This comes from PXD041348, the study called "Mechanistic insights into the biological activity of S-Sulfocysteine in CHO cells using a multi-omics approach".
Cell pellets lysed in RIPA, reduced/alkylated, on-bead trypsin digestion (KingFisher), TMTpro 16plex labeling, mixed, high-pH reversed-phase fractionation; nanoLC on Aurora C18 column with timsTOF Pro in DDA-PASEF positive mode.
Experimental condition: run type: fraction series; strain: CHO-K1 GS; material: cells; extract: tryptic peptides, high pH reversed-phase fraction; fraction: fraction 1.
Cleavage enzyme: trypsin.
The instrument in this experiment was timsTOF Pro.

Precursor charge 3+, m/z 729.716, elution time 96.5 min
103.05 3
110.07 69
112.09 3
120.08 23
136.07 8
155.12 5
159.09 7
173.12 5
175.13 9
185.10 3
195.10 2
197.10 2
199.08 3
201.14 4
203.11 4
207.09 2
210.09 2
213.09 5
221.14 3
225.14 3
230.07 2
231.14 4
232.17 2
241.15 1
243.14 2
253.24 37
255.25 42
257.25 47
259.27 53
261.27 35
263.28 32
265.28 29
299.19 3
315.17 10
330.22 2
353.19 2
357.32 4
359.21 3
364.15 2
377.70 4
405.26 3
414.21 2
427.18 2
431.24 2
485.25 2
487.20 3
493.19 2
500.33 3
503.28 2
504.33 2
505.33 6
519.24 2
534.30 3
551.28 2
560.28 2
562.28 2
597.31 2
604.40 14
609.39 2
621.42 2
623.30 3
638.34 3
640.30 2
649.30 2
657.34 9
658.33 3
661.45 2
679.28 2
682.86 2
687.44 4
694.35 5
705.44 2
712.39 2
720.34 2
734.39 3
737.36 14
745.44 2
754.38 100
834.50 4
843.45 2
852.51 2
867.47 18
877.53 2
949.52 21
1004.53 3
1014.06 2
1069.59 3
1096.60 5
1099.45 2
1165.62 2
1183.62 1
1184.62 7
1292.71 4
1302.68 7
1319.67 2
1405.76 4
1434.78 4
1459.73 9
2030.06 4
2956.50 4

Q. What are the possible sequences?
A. (tmtpro)-TVVTEDFSHLPPEQQR
Reliability: 99%

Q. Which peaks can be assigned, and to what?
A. y3 +QQR 431.24 | y4 +E 560.28 | y5 +P 657.34 | y6 +P 754.38 | y6^2+ 377.70 | y7 +L 867.47 | y8 +H 1004.53 | b2 +(tmtpro)-TV 505.33 | b3 +V 604.40 | b4 +T 705.44 | b5 +E 834.50 | b6 +D 949.52 | b7 +F 1096.60 | b8 +S 1183.62 | y3-NH3 414.21 | y5-NH3 640.30 | y6-NH3 737.36 | b4-H2O 687.44 | b8-H2O 1165.62 | b9-H2O 1302.68 | FSHL internal 485.25 | TEDF internal 493.19 | immonium H 110.07 | immonium R-NH3 112.09 | immonium F 120.08

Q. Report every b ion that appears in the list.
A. b2, b3, b4, b5, b6, b7 and b8.